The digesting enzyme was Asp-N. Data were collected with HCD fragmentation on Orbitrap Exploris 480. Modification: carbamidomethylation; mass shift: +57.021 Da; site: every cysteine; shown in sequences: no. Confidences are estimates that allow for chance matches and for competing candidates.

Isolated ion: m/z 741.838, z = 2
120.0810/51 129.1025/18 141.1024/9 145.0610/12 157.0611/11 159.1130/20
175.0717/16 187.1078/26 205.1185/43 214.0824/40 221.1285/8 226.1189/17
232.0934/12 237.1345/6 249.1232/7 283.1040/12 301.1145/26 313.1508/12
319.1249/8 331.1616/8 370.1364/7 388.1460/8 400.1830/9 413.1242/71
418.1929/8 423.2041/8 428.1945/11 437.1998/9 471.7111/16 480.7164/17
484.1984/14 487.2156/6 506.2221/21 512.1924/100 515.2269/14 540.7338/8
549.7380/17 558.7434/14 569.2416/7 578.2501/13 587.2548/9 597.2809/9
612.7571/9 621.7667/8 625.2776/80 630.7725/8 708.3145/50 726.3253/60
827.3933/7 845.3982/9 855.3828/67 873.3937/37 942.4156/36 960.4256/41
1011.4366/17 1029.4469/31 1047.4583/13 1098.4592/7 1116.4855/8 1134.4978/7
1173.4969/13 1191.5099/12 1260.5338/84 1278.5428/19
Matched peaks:
m/z 205.1185: y2+ +VS
m/z 413.1242: b3+ +DCH
m/z 512.1924: b4+ +V
m/z 625.2776: b5+ +L
m/z 726.3253: b6+ +T
m/z 873.3937: b7+ +F
m/z 437.1998: b7++
m/z 960.4256: b8+ +S
m/z 480.7164: b8++
m/z 1047.4583: b9+ +S
m/z 1134.4978: b10+ +S
m/z 1191.5099: b11+ +G
m/z 1278.5428: b12+ +S
m/z 187.1078: y2-H2O+
m/z 331.1616: y4-H2O+
m/z 418.1929: y5-H2O+
m/z 708.3145: b6-H2O+
m/z 855.3828: b7-H2O+
m/z 428.1945: b7-H2O++
m/z 942.4156: b8-H2O+
m/z 471.7111: b8-H2O++
m/z 1029.4469: b9-H2O+
m/z 515.2269: b9-H2O++
m/z 1116.4855: b10-H2O+
m/z 558.7434: b10-H2O++
m/z 1173.4969: b11-H2O+
m/z 587.2548: b11-H2O++
m/z 1260.5338: b12-H2O+
m/z 630.7725: b12-H2O++
m/z 484.1984: a4+
m/z 597.2809: a5+
m/z 845.3982: a7+
m/z 145.0610: int SG
m/z 157.0611: int SS-H2O
m/z 175.0717: int SS
m/z 214.0824: int SSG-H2O
m/z 221.1285: int TF-CO
m/z 232.0934: int SSG
m/z 237.1345: int HV
m/z 249.1232: int TF
m/z 319.1249: int SSSG
m/z 120.0810: Imm-F
Top hit: DCHVLTFSSSGSVS (90%)
Monoisotopic mass: 1481.6457 Da
Intensity explained: 81%
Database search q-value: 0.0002
Observed mass: 1481.661 Da